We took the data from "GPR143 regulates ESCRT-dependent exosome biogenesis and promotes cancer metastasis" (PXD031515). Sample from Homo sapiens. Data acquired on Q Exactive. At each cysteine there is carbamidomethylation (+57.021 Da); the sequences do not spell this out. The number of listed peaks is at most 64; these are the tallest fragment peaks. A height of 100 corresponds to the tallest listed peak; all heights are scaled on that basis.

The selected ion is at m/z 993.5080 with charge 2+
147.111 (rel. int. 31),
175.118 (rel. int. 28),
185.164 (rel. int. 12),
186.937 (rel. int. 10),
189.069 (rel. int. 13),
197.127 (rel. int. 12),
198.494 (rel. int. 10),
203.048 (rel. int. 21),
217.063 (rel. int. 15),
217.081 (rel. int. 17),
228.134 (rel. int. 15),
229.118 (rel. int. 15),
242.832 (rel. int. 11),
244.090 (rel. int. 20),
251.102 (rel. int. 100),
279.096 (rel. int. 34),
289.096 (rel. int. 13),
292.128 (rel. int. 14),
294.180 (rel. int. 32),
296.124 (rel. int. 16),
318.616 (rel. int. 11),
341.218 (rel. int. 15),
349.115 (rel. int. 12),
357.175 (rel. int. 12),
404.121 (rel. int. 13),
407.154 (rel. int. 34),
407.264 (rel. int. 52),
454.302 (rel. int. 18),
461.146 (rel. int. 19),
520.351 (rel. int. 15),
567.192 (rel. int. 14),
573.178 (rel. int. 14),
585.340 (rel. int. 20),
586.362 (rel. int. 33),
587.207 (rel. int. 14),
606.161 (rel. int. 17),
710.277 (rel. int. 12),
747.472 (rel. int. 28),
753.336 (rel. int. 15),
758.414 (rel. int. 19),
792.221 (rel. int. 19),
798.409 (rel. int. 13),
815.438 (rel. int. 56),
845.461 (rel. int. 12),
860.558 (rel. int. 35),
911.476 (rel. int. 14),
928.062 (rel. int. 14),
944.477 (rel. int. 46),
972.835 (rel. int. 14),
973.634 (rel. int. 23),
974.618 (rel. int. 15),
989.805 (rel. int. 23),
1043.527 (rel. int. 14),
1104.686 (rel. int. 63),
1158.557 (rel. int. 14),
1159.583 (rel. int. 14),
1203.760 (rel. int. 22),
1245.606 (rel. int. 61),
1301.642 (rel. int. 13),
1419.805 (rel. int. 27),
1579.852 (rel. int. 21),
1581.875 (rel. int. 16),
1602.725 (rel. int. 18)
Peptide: DYQCDTVMLLNLILFK - confident, 99%
Modified residues: only the fixed ones | Molecular formula: C90H144N20O26S2 | Precursor error: +0.6 ppm | Matched intensity: 42% | Cleavages seen: 12 of 15 | Source protein: Protein furry homolog-like (FRYL, O94915) | Residues: 1200-1215 | Protein's organism: Homo sapiens | Observed mass: 1985.001 Da | Stretches of unproven order: D1-Y2, D5-T6, N11-L12
Ions assigned:
| m/z | ion |
|---|---|
| 147.11 | y1 |
| 251.10 | a2 |
| 279.10 | b2 |
| 294.18 | y2 |
| 341.22 | LLN internal |
| 404.12 | QCD internal |
| 407.15 | b3 |
| 407.26 | y3 |
| 454.30 | LLNL internal |
| 520.35 | y4 |
| 567.19 | b4 |
| 747.47 | y6 |
| 845.46 | y14-H2O^2 |
| 860.56 | y7 |
| 973.63 | y8 |
| 1104.69 | y9 |
| 1203.76 | y10 |
| 1419.81 | y12 |
| 1579.85 | y13 |